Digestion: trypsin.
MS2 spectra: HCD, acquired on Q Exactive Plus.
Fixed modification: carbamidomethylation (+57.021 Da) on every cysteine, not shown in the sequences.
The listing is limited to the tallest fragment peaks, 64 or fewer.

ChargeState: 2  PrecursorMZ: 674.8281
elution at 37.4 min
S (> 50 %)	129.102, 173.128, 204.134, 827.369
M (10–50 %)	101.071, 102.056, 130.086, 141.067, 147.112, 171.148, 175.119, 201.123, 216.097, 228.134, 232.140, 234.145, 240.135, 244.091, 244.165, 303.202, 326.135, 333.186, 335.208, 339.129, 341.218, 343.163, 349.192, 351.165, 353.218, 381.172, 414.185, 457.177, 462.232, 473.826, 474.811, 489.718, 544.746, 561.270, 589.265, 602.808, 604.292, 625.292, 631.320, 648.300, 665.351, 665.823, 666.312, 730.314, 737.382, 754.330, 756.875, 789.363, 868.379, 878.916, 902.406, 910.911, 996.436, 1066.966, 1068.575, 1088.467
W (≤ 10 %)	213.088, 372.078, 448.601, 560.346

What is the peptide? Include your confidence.
1. [-17.0265]-QKLQNEYESAR (confidence 99%)

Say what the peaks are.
{"175.119": "y1 +R", "333.186": "y3 +SA", "462.232": "y4 +E", "625.292": "y5 +Y", "754.330": "y6 +E", "868.379": "y7 +N", "996.436": "y8 +Q", "240.135": "b2 +[-17.0265]-QK", "353.218": "b3 +L", "489.718": "y8-H2O^2+", "335.208": "b3-H2O", "665.823": "precursor-H2O^2+", "666.312": "precursor-NH3^2+", "101.071": "immonium Q", "102.056": "immonium E"}